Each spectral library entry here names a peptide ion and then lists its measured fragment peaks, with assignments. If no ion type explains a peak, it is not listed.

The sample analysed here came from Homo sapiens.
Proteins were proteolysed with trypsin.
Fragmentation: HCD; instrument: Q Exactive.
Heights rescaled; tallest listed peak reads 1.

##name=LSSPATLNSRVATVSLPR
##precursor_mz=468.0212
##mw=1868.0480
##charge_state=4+
m/z (Th),Height,assignment
472.289,1.00,y4
175.119,0.79,y1
272.172,0.63,y2
255.145,0.58,y2-NH3
173.129,0.45,a2
600.346,0.40,y11++
743.435,0.28,y7
270.145,0.25,b3-H2O
183.113,0.24,b2-H2O
169.097,0.24,internal-PA
141.103,0.22,internal-PA-CO
157.097,0.17,internal-SP-CO
571.364,0.16,y5
385.259,0.16,y3
158.093,0.14,y1-NH3
201.124,0.14,b2
742.927,0.11,y14++
256.131,0.11,internal-SPA
539.282,0.11,b6-H2O
187.108,0.11,internal-VS
185.092,0.10,internal-SP
733.913,0.10,b15-H2O++
173.094,0.09,internal-AT
238.119,0.09,internal-SPA-H2O
Probability correct: 0.99

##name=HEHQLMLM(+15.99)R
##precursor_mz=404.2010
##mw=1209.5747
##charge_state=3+
m/z (Th),Height,assignment
86.097,1.00,immonium L/I
110.072,0.51,immonium H
386.159,0.36,b3-H2O
175.119,0.30,y1
502.283,0.27,y4-CH4SO
101.072,0.26,immonium Q
84.045,0.25,immonium E-H2O
371.241,0.18,y3-CH4SO
628.281,0.17,b5-NH3
266.617,0.15,b4++
267.109,0.12,b2
615.369,0.10,y5-CH4SO
249.099,0.09,b2-H2O
104.054,0.08,immonium M
202.588,0.08,b3++
314.645,0.07,b5-NH3++
102.056,0.07,immonium E
532.227,0.06,b4
258.155,0.06,y2-CH4SO
158.093,0.06,y1-NH3
112.087,0.04,immonium R-NH3
435.238,0.03,y3
566.278,0.03,y4
323.159,0.03,b5++
Probability correct: 0.85
Alternatives: HEHQLM(+15.99)LMR [0.15]